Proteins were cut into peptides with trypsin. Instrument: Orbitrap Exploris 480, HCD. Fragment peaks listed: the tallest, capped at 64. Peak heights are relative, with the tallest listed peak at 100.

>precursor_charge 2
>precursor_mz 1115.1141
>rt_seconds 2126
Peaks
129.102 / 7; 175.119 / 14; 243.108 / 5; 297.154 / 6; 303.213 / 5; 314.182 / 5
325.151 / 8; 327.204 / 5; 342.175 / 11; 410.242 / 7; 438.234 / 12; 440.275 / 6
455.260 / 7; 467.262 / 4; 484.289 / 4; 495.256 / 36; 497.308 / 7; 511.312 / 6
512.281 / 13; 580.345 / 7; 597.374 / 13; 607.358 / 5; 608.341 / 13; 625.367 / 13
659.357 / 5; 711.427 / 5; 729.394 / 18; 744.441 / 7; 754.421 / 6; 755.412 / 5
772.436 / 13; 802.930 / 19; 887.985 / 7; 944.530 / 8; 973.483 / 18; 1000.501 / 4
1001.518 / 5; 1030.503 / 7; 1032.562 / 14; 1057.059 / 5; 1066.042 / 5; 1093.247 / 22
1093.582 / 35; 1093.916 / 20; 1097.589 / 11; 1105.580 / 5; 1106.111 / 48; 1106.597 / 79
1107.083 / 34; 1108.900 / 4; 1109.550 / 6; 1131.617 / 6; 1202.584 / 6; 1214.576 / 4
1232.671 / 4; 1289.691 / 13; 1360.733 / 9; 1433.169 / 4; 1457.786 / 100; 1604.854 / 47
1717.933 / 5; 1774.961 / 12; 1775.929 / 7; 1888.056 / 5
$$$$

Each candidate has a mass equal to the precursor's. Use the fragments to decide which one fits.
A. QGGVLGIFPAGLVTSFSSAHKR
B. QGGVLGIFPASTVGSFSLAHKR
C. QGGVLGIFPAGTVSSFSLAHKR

C. Matched b and y ion counts: 22 for A, 22 for B and 25 for C.

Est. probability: 0.99
Identified fragments: 175.119 y1, 243.108 b3, 303.213 y2, 314.182 a4, 325.151 b4-NH3, 327.204 int. GGVL, 342.175 b4, 438.234 b5-NH3, 440.275 y3, 455.260 b5, 484.289 a6, 495.256 b6-NH3, 511.312 y4, 512.281 b6, 597.374 a7, 607.358 b7-H2O, 608.341 b7-NH3, 625.367 b7, 711.427 y6, 729.394 y14++, 744.441 a8, 754.421 b8-H2O, 755.412 b8-NH3, 772.436 b8, 802.930 y15++, 887.985 y17++, 944.530 y18++, 1032.562 y9, 1106.111 prec-H2O++, 1106.597 prec-NH3++, 1131.617 y10, 1232.671 y11, 1289.691 y12, 1360.733 y13, 1457.786 y14, 1604.854 y15, 1717.933 y16, 1774.961 y17, 1888.056 y18